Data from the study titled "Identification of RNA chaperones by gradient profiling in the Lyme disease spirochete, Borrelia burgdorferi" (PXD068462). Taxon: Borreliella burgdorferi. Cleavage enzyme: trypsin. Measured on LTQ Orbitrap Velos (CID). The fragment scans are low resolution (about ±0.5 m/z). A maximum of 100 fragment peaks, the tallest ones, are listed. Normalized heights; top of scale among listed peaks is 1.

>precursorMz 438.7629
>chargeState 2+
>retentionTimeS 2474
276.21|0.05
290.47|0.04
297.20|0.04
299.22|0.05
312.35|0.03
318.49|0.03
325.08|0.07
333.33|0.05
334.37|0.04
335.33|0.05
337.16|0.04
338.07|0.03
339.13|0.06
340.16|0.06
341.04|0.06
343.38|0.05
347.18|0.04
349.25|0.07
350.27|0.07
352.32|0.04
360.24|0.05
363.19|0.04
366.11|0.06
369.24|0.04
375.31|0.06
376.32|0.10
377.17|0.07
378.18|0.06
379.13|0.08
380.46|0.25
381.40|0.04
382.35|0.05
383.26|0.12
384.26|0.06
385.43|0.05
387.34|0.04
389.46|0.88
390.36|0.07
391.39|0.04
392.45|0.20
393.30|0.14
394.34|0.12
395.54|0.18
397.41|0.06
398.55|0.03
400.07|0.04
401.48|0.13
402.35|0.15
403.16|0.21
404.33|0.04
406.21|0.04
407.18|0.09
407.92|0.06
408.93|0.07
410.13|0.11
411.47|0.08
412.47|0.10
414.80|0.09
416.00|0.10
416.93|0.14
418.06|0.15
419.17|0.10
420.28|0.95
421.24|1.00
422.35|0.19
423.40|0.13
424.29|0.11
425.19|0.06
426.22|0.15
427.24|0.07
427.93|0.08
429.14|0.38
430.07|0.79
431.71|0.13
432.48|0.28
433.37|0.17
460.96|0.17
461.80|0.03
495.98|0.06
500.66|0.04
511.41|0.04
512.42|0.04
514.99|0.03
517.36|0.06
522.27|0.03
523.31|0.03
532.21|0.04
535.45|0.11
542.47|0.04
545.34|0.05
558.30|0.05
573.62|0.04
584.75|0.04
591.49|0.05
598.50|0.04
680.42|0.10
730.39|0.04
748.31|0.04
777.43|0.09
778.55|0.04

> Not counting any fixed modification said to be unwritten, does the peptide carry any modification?
No reportable modification.

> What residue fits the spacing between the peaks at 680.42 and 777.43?
Delta = 97.01; match: proline (P) (residue mass 97.05).

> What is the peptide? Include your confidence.
VPYKIEK
Probability: 0.95

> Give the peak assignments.
y_2 at 276.21, b_3 at 360.24, y_6++ or y_3 at 389.46, precursor-H2O++ at 430.07, y_4 at 517.36, y_5 at 680.42, b_6 at 730.39, y_6 at 777.43, y_6 M+1 at 778.55

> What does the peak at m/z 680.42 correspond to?
The peak at m/z 680.42 belongs to y_5, i.e. the last 5 residues (YKIEK), charge 1+.

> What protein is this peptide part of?
Chaperone protein DnaK (dnaK, P0C922), residues 87 to 93.

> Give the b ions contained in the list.
b3 and b6.